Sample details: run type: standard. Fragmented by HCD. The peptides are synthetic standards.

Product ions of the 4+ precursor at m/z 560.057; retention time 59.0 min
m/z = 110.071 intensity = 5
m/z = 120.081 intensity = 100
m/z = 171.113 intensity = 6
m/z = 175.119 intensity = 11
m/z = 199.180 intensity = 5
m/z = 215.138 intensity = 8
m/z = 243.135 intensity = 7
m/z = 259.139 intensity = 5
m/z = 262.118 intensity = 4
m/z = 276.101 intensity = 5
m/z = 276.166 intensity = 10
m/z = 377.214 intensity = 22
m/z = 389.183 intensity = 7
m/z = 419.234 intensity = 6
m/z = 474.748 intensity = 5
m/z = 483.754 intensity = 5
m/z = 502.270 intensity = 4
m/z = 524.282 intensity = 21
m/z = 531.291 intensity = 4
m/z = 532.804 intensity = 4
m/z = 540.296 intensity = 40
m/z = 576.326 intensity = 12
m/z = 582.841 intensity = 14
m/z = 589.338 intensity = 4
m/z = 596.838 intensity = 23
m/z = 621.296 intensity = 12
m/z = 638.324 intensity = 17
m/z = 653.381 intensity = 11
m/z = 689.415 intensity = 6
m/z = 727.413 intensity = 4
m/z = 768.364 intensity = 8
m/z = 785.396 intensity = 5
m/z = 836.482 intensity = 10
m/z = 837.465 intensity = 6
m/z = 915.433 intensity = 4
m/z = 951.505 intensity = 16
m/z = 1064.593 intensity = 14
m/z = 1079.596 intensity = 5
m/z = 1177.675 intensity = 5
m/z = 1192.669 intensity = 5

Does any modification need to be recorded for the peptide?
No reportable modification.

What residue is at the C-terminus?
R (arginine).

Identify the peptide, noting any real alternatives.
LETTHLLRDILFFNFTTR
Conf.: 99%
Lower-ranked matches: none in contention

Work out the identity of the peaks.
120.081 imm. F, 540.296 b9²⁺, 596.838 b10²⁺, 377.214 y3, 524.282 y4, 638.324 y5, 621.296 y5-NH3, 653.381 b11²⁺, 175.119 y1, 276.166 y2, 768.364 y6-NH3, 215.138 a2, 243.135 b2, 259.139 y2-NH3, 785.396 y6, 110.071 imm. H, 1192.669 b10, 915.433 y7-NH3, 531.291 b9-H2O²⁺, 262.118 int. FN

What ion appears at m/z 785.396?
mz=785.396; ion=y6; description=the last 6 residues (FNFTTR), charge 1+

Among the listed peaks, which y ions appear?
y1, y2, y3, y4, y5 and y6.

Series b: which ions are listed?
b2, b9, b10 and b11.

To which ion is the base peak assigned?
At m/z 120.081: imm. F, corresponding to the immonium ion of phenylalanine.